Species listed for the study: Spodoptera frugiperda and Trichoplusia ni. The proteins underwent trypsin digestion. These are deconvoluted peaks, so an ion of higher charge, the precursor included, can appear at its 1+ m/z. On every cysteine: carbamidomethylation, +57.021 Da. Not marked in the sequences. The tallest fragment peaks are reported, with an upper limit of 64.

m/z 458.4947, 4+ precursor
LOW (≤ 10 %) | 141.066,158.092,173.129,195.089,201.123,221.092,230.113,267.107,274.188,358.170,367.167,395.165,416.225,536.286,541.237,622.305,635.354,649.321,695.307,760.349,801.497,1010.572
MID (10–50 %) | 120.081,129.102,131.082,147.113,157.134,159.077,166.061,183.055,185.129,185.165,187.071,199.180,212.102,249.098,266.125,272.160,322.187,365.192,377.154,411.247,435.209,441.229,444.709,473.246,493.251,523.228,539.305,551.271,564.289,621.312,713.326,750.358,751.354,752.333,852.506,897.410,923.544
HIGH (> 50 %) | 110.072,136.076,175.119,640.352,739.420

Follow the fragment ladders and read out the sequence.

Since the precursor at m/z 458.4947 has charge 4+, its neutral mass is 1829.950 Da.

y series, C-terminal end first, starting from the mass of water plus a proton (19.018):
y1 175.119: +156.101 = R
y2 274.188: +99.069 = V
y3 411.247: +137.059 = H
y4 539.305: +128.058 = Q
y5 640.352: +101.047 = T
y6 739.420: +99.068 = V
y7 852.506: +113.086 = L/I
y8 923.544: +71.038 = A
y9 1010.572: +87.028 = S
Final y -> MH+: 820.38 = a gap, not read here

b ladder, read from the N-terminal end, beginning with a proton (1.007):
b? 365.192: +364.185 = a gap, not read here
b? 493.251: +128.059 = a mass that would fit Q, or A + G
b? 564.289: +71.038 = A
b? 621.312: +57.023 = G
b? 750.358: +129.046 = E

Across the two ladders, b 750.358 to the complement of y 1010.572: 71.03 = A

What the steps support is <gap 364.185><gap 128.059>AGEASALVTQHVR; they leave the rest open. Leu and Ile weigh the same, so both are written L.

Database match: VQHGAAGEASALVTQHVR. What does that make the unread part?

Gap 364.185 -> VQH (364.186)
Gap 128.059 -> GA (128.059)
Total: 1829.950 Da calculated, 1829.950 Da from the precursor.

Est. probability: 99%
Annotation: 110.072 imm. H, 131.082 internal AS-CO, 141.066 internal AS-H2O, 157.134 internal AL-CO, 158.092 y1-NH3, 159.077 internal AS, 173.129 internal VT-CO, 175.119 y1, 185.129 internal AL, 187.071 internal GE, 195.089 internal HG, 201.123 internal VT, 212.102 internal TQ-H2O, 230.113 internal TQ, 266.125 internal QH, 272.160 internal SAL, 274.188 y2, 365.192 b3, 367.167 b8-NH3²⁺, 411.247 y3, 493.251 b5, 539.305 y4, 564.289 b6, 621.312 b7, 640.352 y5, 739.420 y6, 750.358 b8, 852.506 y7, 923.544 y8, 1010.572 y9